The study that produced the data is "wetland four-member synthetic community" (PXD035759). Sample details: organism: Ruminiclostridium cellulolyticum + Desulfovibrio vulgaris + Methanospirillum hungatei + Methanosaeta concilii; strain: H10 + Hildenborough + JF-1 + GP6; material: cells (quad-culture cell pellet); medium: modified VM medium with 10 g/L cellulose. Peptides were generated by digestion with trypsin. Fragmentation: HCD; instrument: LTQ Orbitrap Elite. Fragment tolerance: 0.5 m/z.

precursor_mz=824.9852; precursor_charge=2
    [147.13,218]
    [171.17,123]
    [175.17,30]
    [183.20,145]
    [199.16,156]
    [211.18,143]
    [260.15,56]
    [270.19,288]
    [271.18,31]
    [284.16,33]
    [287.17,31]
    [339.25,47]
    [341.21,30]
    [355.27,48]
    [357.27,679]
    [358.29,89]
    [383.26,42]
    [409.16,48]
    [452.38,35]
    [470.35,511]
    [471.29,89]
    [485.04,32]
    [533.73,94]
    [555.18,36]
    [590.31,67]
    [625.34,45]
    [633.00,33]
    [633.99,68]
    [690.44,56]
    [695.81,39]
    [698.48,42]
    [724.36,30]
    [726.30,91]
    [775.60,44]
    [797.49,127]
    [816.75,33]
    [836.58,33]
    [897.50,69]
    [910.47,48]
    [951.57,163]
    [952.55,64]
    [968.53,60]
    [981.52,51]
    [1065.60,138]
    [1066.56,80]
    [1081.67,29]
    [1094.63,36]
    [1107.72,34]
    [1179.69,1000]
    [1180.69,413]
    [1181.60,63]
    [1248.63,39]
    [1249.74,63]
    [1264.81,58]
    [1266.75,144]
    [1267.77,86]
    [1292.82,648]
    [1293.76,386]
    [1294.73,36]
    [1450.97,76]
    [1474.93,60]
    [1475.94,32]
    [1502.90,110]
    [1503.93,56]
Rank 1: VVALPAREDIDLPIK, 99%
Chemical formula: C75H129N19O22
Precursor error: -0.1 ppm
Explained intensity: 77%
Bonds covered: 10 of 14
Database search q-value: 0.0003
Observed mass: 1647.956 Da
Residues the ladder does not order: P5-E8, I10-D11
Labelled peaks: 147.13 (y1), 171.17 (a2), 199.16 (b2), 260.15 (y2), 270.19 (b3), 339.25 (y3-H2O), 355.27 (a4), 357.27 (y3), 358.29 (y3 iso1), 383.26 (b4), 470.35 (y4), 471.29 (y4 iso1), 633.99 (y11 2+), 698.48 (y6), 726.30 (y13 2+), 775.60 (y14 2+), 836.58 (b8), 951.57 (b9), 952.55 (b9 iso1), 1081.67 (y9-NH3), 1179.69 (b11), 1180.69 (b11 iso1), 1249.74 (y11-NH3), 1264.81 (a12), 1266.75 (y11), 1267.77 (y11 iso1), 1292.82 (b12), 1293.76 (b12 iso1), 1450.97 (y13), 1474.93 (a14), 1502.90 (b14), 1503.93 (b14 iso1)